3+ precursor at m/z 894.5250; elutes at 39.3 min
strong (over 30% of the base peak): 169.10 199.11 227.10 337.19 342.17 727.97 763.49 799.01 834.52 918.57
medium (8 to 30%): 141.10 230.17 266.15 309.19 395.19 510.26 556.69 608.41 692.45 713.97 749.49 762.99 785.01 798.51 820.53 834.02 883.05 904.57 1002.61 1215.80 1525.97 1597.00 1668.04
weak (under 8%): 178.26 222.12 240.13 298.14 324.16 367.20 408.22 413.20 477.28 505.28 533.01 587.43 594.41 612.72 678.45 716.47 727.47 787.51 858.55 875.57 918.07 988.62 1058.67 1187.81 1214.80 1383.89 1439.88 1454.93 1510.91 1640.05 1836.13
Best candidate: (tmt)-K(tmt)EAAK(tmt)PAAAAAPAPAPAPAPEP (high)
Calculated monoisotopic mass: 2680.5521 Da
Mass error: +0.4 ppm
Intensity explained: 78%
Backbone bonds with an ion: 16 of 21
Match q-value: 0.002
Peptide ends: one end was not made by the enzyme
Marked peaks: {"342.17": "y3", "413.20": "y4", "510.26": "y5", "587.43": "b1", "716.47": "b2", "787.51": "b3", "858.55": "b4", "1215.80": "b5", "608.41": "b5^2", "1383.89": "b7", "692.45": "b7^2", "1454.93": "b8", "727.97": "b8^2", "1525.97": "b9", "763.49": "b9^2", "1597.00": "b10", "799.01": "b10^2", "1668.04": "b11", "834.52": "b11^2", "883.05": "b12^2", "1836.13": "b13", "918.57": "b13^2", "1002.61": "b15^2", "227.10": "y2-H2O", "324.16": "y3-H2O", "395.19": "y4-H2O", "1187.81": "a5", "1640.05": "a11", "141.10": "int. PA-CO", "169.10": "int. PA", "240.13": "int. PAA", "266.15": "int. PAP", "298.14": "int. APE", "337.19": "int. APAP", "505.28": "int. PAPAPA", "230.17": "intact tag"}

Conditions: The specimen is from Cricetulus griseus. Protein digestion was performed with trypsin. MS/MS on Orbitrap Fusion Lumos, fragmentation by HCD.